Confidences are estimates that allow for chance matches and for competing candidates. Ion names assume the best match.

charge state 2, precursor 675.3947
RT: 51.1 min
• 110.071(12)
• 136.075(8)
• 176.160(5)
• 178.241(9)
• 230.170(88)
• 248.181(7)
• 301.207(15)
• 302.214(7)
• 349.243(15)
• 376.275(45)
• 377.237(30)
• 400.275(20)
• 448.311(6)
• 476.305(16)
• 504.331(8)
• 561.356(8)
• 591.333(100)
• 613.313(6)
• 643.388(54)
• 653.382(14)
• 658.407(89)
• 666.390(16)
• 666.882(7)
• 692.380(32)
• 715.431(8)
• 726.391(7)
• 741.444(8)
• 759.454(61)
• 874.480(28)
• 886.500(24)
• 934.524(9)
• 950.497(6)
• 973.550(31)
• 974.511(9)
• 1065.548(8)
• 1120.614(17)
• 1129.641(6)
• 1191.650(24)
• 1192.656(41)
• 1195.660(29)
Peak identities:
376.28	y1
504.33	y2
561.36	y3
658.41	y4
759.45	y5
874.48	y6
973.55	y7
377.24	b1
476.31	b2
591.33	b3
692.38	b4
974.51	b7
741.44	y5-H2O
349.24	a1
448.31	a2
666.39	prec-H2O²⁺
666.88	prec-NH3²⁺
230.17	cleaved tag
Leading candidate: (tmt)-FVDTPGQK(tmt) [0.99]
Modified residues: a TMT 6/10/11-plex tag on the N-terminus and a TMT 6/10/11-plex tag on K8
Molecular formula: C56[13C]8H102N12[15N]2O17
Precursor mass error: -0.6 ppm
Bond coverage: 7 of 7
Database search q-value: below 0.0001
Observed mass: 1348.775 Da

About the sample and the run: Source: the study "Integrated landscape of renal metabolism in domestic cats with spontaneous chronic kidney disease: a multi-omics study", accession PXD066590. The sample derives from Felis catus. Experimental condition: material: kidney cortex. Digestion was done with trypsin. Instrument used: Orbitrap Fusion Lumos.